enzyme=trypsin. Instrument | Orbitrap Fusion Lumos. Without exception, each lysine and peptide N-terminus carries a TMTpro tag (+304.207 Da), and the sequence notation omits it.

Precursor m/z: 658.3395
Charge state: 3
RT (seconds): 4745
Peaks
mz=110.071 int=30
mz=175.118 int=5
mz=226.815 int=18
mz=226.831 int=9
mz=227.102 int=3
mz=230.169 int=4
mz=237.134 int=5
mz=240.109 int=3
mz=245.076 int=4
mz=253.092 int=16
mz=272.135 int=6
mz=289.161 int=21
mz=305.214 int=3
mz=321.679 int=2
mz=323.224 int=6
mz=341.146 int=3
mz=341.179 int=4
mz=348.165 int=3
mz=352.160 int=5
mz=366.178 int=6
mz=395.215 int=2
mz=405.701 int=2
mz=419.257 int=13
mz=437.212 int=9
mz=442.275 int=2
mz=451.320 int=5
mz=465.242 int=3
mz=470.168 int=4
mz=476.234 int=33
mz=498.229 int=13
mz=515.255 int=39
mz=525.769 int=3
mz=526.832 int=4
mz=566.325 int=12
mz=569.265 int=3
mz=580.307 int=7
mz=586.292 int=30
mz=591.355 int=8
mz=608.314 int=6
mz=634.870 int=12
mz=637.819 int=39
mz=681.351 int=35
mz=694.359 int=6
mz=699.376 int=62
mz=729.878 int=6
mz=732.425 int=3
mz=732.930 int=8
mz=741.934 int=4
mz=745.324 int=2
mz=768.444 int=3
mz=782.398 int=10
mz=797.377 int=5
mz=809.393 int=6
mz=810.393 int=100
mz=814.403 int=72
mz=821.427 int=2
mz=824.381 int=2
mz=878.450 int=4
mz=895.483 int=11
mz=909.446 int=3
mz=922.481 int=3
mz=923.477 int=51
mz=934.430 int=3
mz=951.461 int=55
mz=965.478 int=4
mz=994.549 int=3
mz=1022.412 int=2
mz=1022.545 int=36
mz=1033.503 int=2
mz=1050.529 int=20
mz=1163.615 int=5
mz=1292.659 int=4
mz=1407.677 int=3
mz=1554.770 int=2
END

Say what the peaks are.
y1 +R (175.118), y2 +N (289.161), y4 +PE (515.255), y5 +A (586.292), y6 +L (699.376), y7 +D (814.403), y8 +H (951.461), y8++ (476.234), y9 +V (1050.529), y9++ (525.769), y10 +I (1163.615), y11 +E (1292.659), y12 +D (1407.677), b1 +N (419.257), b2 +F (566.325), b3 +D (681.351), b4 +E (810.393), b5 +I (923.477), b6 +V (1022.545), b7++ +H (580.307), b8++ +D (637.819), b9++ +L (694.359), b10++ +A (729.878), y2-NH3 (272.135), y4-NH3 (498.229), y5-NH3 (569.265), y7-NH3 (797.377), y8-NH3 (934.430), y9-NH3 (1033.503), a4 (782.398), a5 (895.483), a6 (994.549), int(PE) (227.102), int(VH) (237.134), int(DE) (245.076), int(HD) (253.092), int(PEN) (341.146), int(VHD) (352.160), int(HDL) (366.178), int(HDLA) (437.212), int(IVHD) (465.242), imm. H (110.071), whole tag (305.214)

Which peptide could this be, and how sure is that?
{"NFDEIVHDLAPENR": "99%"}

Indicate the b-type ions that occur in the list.
b1, b2, b3, b4, b5, b6, b7, b8, b9 and b10.

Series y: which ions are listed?
y1, y2, y4, y5, y6, y7, y8, y9, y10, y11 and y12.

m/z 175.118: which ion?
m/z: 175.118 | Ion: y1 | Description: the last residue (R), charge 1+